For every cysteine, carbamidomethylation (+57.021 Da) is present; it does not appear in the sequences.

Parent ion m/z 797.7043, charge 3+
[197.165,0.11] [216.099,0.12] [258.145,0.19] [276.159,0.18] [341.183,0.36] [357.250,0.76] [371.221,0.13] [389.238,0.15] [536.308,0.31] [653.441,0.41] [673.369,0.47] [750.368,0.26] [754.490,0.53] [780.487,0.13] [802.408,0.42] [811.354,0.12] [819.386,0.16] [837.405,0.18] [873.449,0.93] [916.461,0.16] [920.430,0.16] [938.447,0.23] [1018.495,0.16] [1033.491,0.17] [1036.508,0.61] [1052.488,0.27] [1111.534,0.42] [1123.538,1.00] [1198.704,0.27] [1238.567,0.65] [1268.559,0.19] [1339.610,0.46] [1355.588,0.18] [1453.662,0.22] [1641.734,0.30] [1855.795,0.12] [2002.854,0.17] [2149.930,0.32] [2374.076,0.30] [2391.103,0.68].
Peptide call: KIEESYSTNTDSYAEHFIEK
P(correct): 0.99
Other candidates: none in contention
Elemental formula: C105H155N25O39
Monoisotopic mass: 2390.0914 Da
Mass error: -0.1 ppm
Matched intensity: 70%
Bonds covered: 14 of 19
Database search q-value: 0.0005
Source protein: Basigin (bsg, A0A0R4ICR8)
Position in protein: 180-199
Species: Danio rerio
Order not fixed by the main ion series: K1-I2, E3-Y6, E19-K20
Marked peaks:
216.099  int(TN)
258.145  y2-H2O
276.159  y2
389.238  y3
536.308  y4
673.369  y5
750.368  b6
802.408  y6
819.386  b7-H2O
837.405  b7
873.449  y7
920.430  b8-H2O
938.447  b8
1018.495  y8-H2O
1036.508  y8
1052.488  b9
1123.538  y9
1238.567  y10
1268.559  b11
1339.610  y11
1355.588  b12
1453.662  y12
1641.734  y14
1855.795  b16
2002.854  b17
2149.930  y18
2391.103  parent

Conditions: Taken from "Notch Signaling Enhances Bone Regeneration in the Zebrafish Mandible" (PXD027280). Taxon: Danio rerio. Sample conditions: material: regenerating mandible tissue. Peptides were produced with trypsin as the protease. Mass spectrometer used: Q Exactive HF. Where isotope peaks gave a fragment's charge, it was converted to its singly charged m/z.